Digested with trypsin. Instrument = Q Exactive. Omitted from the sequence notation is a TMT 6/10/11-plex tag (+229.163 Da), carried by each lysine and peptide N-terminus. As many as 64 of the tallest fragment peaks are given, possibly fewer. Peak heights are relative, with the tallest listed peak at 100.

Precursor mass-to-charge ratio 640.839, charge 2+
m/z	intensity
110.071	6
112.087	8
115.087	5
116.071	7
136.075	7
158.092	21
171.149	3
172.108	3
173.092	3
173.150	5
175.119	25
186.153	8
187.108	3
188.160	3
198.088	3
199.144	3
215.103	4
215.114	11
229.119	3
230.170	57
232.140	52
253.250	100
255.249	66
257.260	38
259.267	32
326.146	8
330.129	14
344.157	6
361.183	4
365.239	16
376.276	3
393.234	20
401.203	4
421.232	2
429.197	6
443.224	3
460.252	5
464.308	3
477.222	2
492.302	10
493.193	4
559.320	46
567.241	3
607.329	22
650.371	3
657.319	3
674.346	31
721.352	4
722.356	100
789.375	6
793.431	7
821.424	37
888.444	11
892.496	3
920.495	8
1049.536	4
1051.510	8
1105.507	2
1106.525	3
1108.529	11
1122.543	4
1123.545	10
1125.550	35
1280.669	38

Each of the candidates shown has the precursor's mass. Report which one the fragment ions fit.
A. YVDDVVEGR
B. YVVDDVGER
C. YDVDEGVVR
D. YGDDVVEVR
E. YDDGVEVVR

The answer is A. Count the b and y ions that match: 15 for A, 9 for B, 7 for C, 3 for D and 3 for E.

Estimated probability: 99%
Peak assignments: 722.36 b4 | 230.17 intact tag | 232.14 y2 | 559.32 y5 | 1280.67 p | 821.42 b5 | 674.35 y6 | 175.12 y1 | 607.33 b3 | 158.09 y1-NH3 | 393.23 b1 | 365.24 a1 | 330.13 internal VDD | 215.11 y2-NH3 | 888.44 y8 | 492.30 b2 | 920.50 b6 | 112.09 immonium R-NH3 | 793.43 a5 | 136.08 immonium Y | 789.38 y7 | 429.20 internal VDDV | 344.16 y3-NH3 | 460.25 y4 | 215.10 internal VD | 361.18 y3 | 1049.54 b7 | 229.12 internal VE | 657.32 y6-NH3 | 199.14 internal VV | 187.11 internal VD-CO | 171.15 internal VV-CO | 464.31 a2 | 892.50 a6 | 443.22 y4-NH3